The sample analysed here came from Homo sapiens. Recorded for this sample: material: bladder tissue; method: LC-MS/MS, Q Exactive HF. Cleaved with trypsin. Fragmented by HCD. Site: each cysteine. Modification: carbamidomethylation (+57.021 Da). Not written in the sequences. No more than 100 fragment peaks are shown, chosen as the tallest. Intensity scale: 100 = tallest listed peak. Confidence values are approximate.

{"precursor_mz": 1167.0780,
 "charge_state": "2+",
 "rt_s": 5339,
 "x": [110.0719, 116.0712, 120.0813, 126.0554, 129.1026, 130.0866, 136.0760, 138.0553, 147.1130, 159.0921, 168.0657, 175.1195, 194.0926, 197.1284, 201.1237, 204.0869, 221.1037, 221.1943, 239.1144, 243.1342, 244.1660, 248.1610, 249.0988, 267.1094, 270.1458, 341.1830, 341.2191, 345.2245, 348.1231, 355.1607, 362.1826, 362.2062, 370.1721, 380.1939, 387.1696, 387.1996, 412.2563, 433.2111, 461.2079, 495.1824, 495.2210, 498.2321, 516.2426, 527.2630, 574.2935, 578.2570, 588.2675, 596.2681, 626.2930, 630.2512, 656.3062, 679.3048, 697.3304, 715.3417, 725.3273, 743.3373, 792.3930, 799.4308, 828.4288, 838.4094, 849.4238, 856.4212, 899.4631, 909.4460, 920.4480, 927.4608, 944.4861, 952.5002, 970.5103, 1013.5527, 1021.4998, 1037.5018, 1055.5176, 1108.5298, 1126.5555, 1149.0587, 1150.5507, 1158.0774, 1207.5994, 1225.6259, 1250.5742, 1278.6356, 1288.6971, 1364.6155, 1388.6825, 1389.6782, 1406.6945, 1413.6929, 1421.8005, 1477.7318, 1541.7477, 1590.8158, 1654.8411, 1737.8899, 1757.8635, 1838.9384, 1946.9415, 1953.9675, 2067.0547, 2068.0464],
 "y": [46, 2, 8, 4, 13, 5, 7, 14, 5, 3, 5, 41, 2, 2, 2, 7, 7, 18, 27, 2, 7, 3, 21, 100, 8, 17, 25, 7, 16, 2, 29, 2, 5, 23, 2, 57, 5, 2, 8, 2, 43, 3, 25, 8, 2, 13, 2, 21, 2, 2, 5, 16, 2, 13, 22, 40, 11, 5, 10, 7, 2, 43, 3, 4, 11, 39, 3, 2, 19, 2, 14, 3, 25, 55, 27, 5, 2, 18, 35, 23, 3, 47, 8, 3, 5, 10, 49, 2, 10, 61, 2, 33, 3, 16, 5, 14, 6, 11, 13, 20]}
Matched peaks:
175.1195	y1 +R
387.1996	y3 +PD
516.2426	y4 +E
679.3048	y5 +Y
792.3930	y6 +L
920.4480	y7 +Q
1021.4998	y8 +T
1108.5298	y9 +S
1207.5994	y10 +V
1278.6356	y11 +A
1406.6945	y12 +Q
1477.7318	y13 +A
1590.8158	y14 +L
1737.8899	y15 +F
1838.9384	y16 +T
1953.9675	y17 +D
2067.0547	y18 +L
267.1094	b2 +HE
380.1939	b3 +L
495.2210	b4 +D
596.2681	b5 +T
743.3373	b6 +F
856.4212	b7 +L
927.4608	b8 +A
1055.5176	b9 +Q
1126.5555	b10 +A
1225.6259	b11 +V
1413.6929	b13 +ST
1654.8411	b15 +QL
1946.9415	b17 +YE
370.1721	y3-NH3
498.2321	y4-H2O
1388.6825	y12-H2O
1389.6782	y12-NH3
249.0988	b2-H2O
362.1826	b3-H2O
578.2570	b5-H2O
725.3273	b6-H2O
838.4094	b7-H2O
1037.5018	b9-H2O
239.1144	a2
715.3417	a6
828.4288	a7
899.4631	a8
1158.0774	precursor-H2O^2
243.1342	int(EL)
362.2062	int(TFL)
110.0719	immonium H
120.0813	immonium F
136.0760	immonium Y
2068.0464	y18+i
Match: HELDTFLAQAVSTQLYEPDR (high)
Modified residues: none
Monoisotopic mass: 2332.1335 Da
Intensity explained: 80%
Protein match: Constitutive coactivator of PPAR-gamma-like protein 2 (FAM120C, Q9NX05)
Protein's organism: Homo sapiens
Precursor neutral mass: 2332.141 Da
Stretches of unproven order: H1-E2, P18-D19